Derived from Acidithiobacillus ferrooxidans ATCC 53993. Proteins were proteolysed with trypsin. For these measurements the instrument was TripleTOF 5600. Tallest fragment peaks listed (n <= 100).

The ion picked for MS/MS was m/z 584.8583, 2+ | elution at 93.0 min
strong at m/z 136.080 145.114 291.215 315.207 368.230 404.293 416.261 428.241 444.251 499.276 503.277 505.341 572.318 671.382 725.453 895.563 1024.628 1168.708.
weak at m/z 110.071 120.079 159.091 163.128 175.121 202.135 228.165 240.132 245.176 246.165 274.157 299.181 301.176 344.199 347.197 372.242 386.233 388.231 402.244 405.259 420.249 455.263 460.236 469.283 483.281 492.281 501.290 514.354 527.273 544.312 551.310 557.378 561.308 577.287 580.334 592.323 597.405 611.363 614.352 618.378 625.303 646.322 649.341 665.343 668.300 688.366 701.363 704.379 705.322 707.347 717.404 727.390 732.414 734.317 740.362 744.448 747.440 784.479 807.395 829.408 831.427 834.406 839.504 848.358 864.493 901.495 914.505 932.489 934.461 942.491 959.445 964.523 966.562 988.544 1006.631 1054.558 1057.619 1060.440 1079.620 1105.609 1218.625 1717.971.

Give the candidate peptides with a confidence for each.
(itraq4)-EGLQVLPLR [almost certain, 99%]

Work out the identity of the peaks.
175.121 is y1, 274.157 is b1, 368.230 is y3-NH3, 416.261 is a3, 444.251 is b3, 572.318 is b4, 597.405 is y5, 671.382 is b5, 725.453 is y6, 784.479 is b6, 864.493 is b7-NH3, 895.563 is y8, 1168.708 is prec

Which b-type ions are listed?
b1, b3, b4, b5 and b6.

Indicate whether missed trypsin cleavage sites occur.
No.